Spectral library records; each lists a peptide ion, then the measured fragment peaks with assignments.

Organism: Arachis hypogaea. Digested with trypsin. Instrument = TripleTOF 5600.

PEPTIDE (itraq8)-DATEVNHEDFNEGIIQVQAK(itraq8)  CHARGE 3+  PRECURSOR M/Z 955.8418
110.070(547) (imm. H)
143.102(226)
201.187(412)
219.195(432)
223.203(186)
267.114(272)
305.216(193)
398.185(148)
419.239(329)
420.228(543)
420.255(461)
432.229(181)
451.315(650) (y1+)
491.275(555) (b2+)
522.341(271)
522.369(226)
574.314(284) (b3-H2O+)
587.279(148)
592.259(182)
592.328(284) (b3+)
632.387(317)
640.780(194)
650.299(238)
650.404(450) (y3+)
658.316(461) (b9++)
703.355(227) (b4-H2O+)
721.349(865)
721.390(498)
749.476(794) (y4+)
757.309(181)
780.360(182) (b11-NH3++)
792.432(182) (a5+)
820.437(910) (b5+)
837.448(238)
853.388(329) (b12++)
853.874(226)
860.512(633) (y5-NH3+)
872.878(433) (b13-H2O++)
877.528(729) (y5+)
881.900(819) (b13++)
882.388(833)
896.355(226)
924.446(318)
924.923(226)
933.462(226)
934.465(914) (b6+)
934.524(318)
935.509(317)
938.441(272) (b14++)
938.927(284)
990.602(1000)
995.437(194)
1011.410(226)
1158.497(181)
1160.720(194) (y8+)
1200.570(193) (b8+)
1215.600(182)
1282.617(193)
1315.582(733)
1315.610(308) (b9+)
1403.786(181)
1434.680(374) (a10+)
1462.669(318) (b10+)
1576.728(452) (b11+)
ID confidence: firm, 99%

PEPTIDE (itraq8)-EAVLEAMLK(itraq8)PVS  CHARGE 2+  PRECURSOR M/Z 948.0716
136.079(126)
141.094(169)
143.108(126)
145.110(339)
147.108(148)
162.099(126)
163.099(160)
169.133(128)
201.185(317)
219.193(489)
221.195(132)
255.089(212)
259.095(255)
270.127(131)
302.175(169) (y3+)
304.220(123)
305.204(212)
305.226(147)
344.179(126)
357.161(110)
372.163(110)
404.281(111)
417.227(152)
434.232(232)
434.254(463) (b1+)
451.308(303)
451.329(190)
461.294(131)
475.225(131)
505.283(444) (b2+)
508.328(168)
516.276(110)
538.329(137)
576.354(121)
604.361(352) (b3+)
717.455(280) (b4+)
734.474(285) (y4+)
748.456(174)
783.475(190)
791.385(127)
797.503(254)
801.419(201)
846.478(321) (b5+)
846.521(126)
847.566(128) (y5+)
856.452(157)
867.468(194)
899.498(158) (b6-H2O+)
917.532(638) (b6+)
925.465(173)
1005.547(131)
1048.534(369)
1048.581(176) (b7+)
1161.638(337) (b8+)
1161.688(235)
1178.679(160) (y8+)
1188.616(116)
1233.593(125)
1289.724(242)
1291.704(126)
1291.802(230)
1593.929(1000) (b9+)
1790.067(388) (b11+)
1876.073(236)
ID confidence: firm, 99%

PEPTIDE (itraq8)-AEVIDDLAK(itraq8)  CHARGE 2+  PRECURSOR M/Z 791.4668
110.073(30)
136.077(18)
141.097(16)
143.100(52)
145.099(23)
145.111(36)
147.109(22)
161.109(16)
201.183(128)
203.191(16)
205.192(32)
219.192(94)
223.204(17)
233.132(21)
255.087(33)
305.216(35)
323.222(23)
344.148(17)
376.248(96) (b1+)
434.242(18)
451.301(28)
451.318(115) (y1+)
505.273(44)
505.294(100) (b2+)
522.348(30) (y2+)
576.368(30) (a3+)
604.343(89)
604.366(64) (b3+)
635.425(20) (y3+)
682.377(16)
717.419(30)
717.450(41) (b4+)
750.455(34) (y4+)
750.482(20)
775.461(17)
779.446(20)
782.455(19) (p-H2O++)
803.414(16)
832.464(45) (b5+)
832.488(22)
865.485(25) (y5+)
947.455(21)
947.489(68) (b6+)
947.513(36)
978.557(42) (y6+)
1060.575(37) (b7+)
1077.609(18)
1131.609(23) (b8+)
1131.643(25)
1149.660(17)
1206.695(20) (y8+)
1259.706(20)
1277.686(55)
1277.715(79)
1277.750(73)
1278.735(28)
1363.711(32)
1363.745(21)
1421.837(16)
1439.833(16)
1581.332(19)
1581.919(1000) (p+)
1582.816(25)
2066.170(24)
ID confidence: firm, 99%

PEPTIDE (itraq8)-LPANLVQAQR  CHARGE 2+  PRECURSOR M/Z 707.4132
141.100(26)
143.102(94)
145.109(56)
147.108(32)
149.117(23)
161.109(15)
163.107(31)
175.118(37) (y1+)
201.181(66)
203.188(15)
205.190(17)
219.192(52)
221.198(17)
283.143(36)
286.155(28) (y2-NH3+)
303.213(17)
304.227(81)
305.213(100) (whole tag)
368.223(20)
369.221(17)
374.214(35) (y3+)
390.295(67) (a1+)
390.311(39)
396.220(48)
417.285(32)
417.299(24)
418.297(576) (b1+)
450.293(15)
451.311(19)
485.251(15) (y4-NH3+)
495.294(17) (internal PANLV)
502.275(31) (y4+)
601.327(17)
601.351(18) (y5+)
694.414(26)
698.917(21) (p-NH3++)
700.419(22) (b4+)
714.425(26) (y6+)
811.440(24) (y7-NH3+)
828.449(32)
829.487(17)
899.482(20)
899.518(47) (y8+)
979.526(22) (y9-NH3+)
979.554(17)
996.527(413)
996.555(870) (y9+)
996.587(295)
997.615(43)
1092.616(15)
1109.600(58)
1109.643(272)
1109.678(69)
1109.716(17)
1111.666(26) (b8+)
1195.636(24)
1196.673(19)
1265.728(24)
1267.733(23)
1269.765(24)
1271.740(32)
1271.767(30)
1411.891(15)
1413.835(1000)
ID confidence: firm, 99%

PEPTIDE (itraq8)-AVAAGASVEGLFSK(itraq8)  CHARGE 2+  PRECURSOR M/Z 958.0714
136.076(112)
143.103(277)
147.110(132)
201.184(334)
203.185(132)
205.192(113)
219.195(376)
225.126(137)
229.126(111)
231.129(122)
243.135(141)
255.087(1000)
259.094(132)
303.179(155)
305.206(216)
312.155(672)
330.169(223)
342.157(367)
360.165(142)
376.249(855) (b1+)
378.181(142)
401.195(224)
411.219(354)
411.233(235)
447.328(134) (a2+)
451.313(223) (y1+)
459.230(114)
475.312(489) (b2+)
505.242(130)
523.278(109)
530.233(347)
538.341(203) (y2+)
540.260(131)
546.255(171)
546.335(193)
546.356(327) (b3+)
617.391(284) (b4+)
617.415(122)
659.348(141)
685.420(243) (y3+)
704.402(205)
745.429(112)
745.457(276) (b6+)
770.380(134)
788.391(193)
826.475(141)
832.491(163) (b7+)
855.537(161) (y5+)
913.523(178) (b8-H2O+)
931.558(223) (b8+)
971.577(142)
985.572(143)
1060.613(111) (b9+)
1061.590(119)
1083.633(134) (y7+)
1230.676(138)
1230.723(213) (b11+)
1298.696(152)
1298.766(152)
1369.721(280)
1370.761(122)
1377.770(141) (b12+)
1440.783(240) (y12+)
1440.833(112)
ID confidence: firm, 99%

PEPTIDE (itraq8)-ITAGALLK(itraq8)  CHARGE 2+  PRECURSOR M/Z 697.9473
110.072(32)
141.096(32)
143.100(51)
143.110(20)
145.103(73)
147.108(36)
160.094(19)
161.112(22)
163.111(22)
175.121(24)
201.183(153)
203.181(31)
205.189(44)
219.191(63)
219.205(28)
221.192(29)
223.203(25)
304.128(22)
304.228(29)
305.209(78) (whole tag)
323.224(22)
376.239(20)
390.289(30)
390.304(24) (a1+)
418.294(170) (b1+)
451.316(137) (y1+)
501.318(19)
501.345(19)
519.338(37) (b2+)
564.391(29) (y2+)
564.417(29)
572.364(25) (b3-H2O+)
590.376(25) (b3+)
647.398(35) (b4+)
657.374(19)
673.389(19)
677.481(31) (y3+)
690.451(26)
718.438(66) (b5+)
718.468(24)
748.519(20) (y4+)
805.548(35) (y5+)
807.359(20)
831.492(27)
831.517(58) (b6+)
831.546(56)
876.568(36) (y6+)
891.508(34)
944.602(55) (b7+)
961.659(24)
977.590(32)
977.614(77) (y7+)
977.650(55)
1072.693(20)
1090.696(125)
1090.749(60)
1174.730(20)
1176.722(27)
1176.780(20)
1248.799(22)
1250.787(22)
1252.820(27)
1393.754(28)
1394.910(1000) (p+)
ID confidence: firm, 99%